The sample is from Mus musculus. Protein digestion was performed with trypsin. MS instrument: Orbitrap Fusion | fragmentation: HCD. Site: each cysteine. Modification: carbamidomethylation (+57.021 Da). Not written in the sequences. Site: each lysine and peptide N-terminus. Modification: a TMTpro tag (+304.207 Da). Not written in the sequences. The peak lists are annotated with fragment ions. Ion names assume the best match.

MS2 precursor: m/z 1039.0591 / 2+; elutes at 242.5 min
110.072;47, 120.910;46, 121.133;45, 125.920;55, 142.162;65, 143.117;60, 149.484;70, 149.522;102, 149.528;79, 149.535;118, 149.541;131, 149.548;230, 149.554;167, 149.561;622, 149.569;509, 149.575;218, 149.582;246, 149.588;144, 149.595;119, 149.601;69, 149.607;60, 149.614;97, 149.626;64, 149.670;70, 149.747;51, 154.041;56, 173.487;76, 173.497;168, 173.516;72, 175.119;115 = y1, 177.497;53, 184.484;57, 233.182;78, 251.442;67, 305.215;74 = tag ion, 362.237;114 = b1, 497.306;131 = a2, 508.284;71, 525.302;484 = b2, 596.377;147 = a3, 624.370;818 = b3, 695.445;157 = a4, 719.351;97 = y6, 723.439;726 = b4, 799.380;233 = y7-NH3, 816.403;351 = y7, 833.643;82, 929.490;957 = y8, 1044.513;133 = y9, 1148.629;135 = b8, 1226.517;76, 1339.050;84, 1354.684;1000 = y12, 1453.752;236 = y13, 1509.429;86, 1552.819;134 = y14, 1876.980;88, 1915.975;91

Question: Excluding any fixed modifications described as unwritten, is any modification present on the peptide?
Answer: Negative.

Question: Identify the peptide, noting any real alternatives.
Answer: GYVVPNVDLPPLCSSR, 99%

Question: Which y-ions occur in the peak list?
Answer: y1, y6, y7, y8, y9, y12, y13 and y14.

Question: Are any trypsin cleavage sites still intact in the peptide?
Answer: The peptide contains none.

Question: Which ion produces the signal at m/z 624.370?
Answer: Peak m/z 624.370 -> b3: the first 3 residues (GYV), charge 1+.

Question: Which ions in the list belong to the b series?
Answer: b1, b2, b3, b4 and b8.